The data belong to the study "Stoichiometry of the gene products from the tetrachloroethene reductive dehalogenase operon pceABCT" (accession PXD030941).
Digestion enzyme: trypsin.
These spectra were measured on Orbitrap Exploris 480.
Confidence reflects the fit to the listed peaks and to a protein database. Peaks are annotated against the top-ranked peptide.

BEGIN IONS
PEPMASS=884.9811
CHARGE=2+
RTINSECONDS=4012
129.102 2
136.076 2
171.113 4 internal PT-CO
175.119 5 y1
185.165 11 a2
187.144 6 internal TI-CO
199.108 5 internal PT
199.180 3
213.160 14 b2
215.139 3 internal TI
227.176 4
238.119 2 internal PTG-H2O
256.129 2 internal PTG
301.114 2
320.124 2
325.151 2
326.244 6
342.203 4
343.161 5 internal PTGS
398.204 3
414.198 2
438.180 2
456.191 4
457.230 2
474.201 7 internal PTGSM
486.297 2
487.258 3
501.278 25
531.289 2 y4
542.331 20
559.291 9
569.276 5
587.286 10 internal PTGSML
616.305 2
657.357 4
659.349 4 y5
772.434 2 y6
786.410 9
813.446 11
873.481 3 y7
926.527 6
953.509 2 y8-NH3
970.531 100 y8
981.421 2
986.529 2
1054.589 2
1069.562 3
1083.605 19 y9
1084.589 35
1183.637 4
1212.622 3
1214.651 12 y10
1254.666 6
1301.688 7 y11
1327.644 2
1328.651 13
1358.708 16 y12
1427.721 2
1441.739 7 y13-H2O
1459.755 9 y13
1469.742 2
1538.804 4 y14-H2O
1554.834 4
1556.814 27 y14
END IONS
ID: LVPTGSMLPTIQLQDR - 0.50; alternatively IVPTGSMLPTIQLQDR - 0.50
The sequence fits with Ile and with Leu.
Observed mass: 1767.948 Da
Likely also present: VILLDEPTVGLDPASAR, 2+, precursor 883.49. Ions: 326.244: b3, 501.278: y5, 616.305: y6, 786.410: y8, 986.529: y10, 1212.622: y12, 1327.644: y13